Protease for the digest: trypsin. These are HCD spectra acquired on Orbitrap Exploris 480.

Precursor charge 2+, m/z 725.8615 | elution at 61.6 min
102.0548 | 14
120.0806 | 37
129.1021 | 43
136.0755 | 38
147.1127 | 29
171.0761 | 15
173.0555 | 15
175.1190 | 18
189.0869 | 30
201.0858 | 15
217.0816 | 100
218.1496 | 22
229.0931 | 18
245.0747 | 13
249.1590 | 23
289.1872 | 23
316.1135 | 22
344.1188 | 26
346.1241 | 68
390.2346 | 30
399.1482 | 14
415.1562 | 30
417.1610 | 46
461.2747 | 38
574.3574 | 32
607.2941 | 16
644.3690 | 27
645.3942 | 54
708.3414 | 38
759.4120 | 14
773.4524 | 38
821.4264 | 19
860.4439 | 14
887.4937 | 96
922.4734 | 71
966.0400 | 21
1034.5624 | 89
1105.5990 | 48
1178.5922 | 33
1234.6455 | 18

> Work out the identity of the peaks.
b2 217.0816 | y9 887.4937 | y10 1034.5624 | b3 346.1241 | y7 645.3942 | y11 1105.5990 | b4 417.1610 | y1-18 129.1021 | y8 773.4524 | y5 461.2747 | Imm-F 120.0806 | y6 574.3574 | y4 390.2346 | a2 189.0869 | y1 147.1127 | y3 289.1872 | y2 218.1496 | int DEA 316.1135 | y12 1234.6455 | int EA 201.0858 | Imm-E 102.0548 | b4-18 399.1482 | int DE 245.0747

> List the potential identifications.
1. TDEAFNQALATAAK [0.99]
Probably co-isolated: NNDAITLTGNNFR, charge 2, m/z 725.36; its peaks: y1 175.1190 | b2 229.0931 | b3 344.1188 | b4 415.1562 | y5 607.2941 | y6 708.3414 | y7 821.4264 | y8 922.4734